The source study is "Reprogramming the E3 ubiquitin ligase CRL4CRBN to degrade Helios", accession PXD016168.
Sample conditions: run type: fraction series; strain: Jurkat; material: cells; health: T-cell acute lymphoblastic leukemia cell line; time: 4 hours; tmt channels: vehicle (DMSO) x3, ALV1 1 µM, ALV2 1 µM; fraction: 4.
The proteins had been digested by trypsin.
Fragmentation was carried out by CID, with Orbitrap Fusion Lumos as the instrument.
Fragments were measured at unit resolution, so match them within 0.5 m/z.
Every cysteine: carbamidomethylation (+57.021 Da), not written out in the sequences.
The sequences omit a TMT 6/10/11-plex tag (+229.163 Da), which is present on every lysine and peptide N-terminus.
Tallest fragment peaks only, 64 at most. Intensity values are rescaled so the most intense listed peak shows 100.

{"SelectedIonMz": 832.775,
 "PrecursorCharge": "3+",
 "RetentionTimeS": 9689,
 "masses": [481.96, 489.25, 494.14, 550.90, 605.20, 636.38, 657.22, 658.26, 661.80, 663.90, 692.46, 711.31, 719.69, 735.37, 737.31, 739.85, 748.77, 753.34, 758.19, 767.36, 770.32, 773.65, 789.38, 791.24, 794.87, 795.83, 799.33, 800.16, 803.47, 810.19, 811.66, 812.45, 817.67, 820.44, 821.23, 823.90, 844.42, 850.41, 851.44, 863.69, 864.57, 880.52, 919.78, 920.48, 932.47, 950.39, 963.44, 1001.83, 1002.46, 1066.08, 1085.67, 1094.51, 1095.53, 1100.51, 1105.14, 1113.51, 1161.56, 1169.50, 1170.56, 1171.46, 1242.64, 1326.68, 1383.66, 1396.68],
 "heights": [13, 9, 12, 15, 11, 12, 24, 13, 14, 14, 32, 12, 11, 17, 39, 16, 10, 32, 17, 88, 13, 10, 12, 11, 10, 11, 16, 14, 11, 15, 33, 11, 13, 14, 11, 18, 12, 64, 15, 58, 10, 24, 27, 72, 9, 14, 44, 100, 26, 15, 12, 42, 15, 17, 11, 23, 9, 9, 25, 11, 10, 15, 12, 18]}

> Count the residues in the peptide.
A total of 19 residues.

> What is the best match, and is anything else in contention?
- TQYLQSYGPEHLLTFSNLR: secure

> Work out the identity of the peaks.
489.25: y(4); 550.90: y(9)++; 636.38: y(5); 663.90: y(11)++; 692.46: y(12)++; 735.37: b(4); 737.31: y(6); 767.36: b(11)++; 817.67: y(14)++; 823.90: b(12)++; 850.41: y(7); 851.44: y(7) 13C; 880.52: b(13)++; 932.47: b(6)-H2O; 950.39: b(6); 963.44: y(8); 1100.51: y(9); 1105.14: b(17)++; 1113.51: b(7); 1161.56: b(18)++; 1170.56: b(8); 1171.46: b(8) 13C; 1326.68: y(11); 1383.66: y(12); 1396.68: b(10)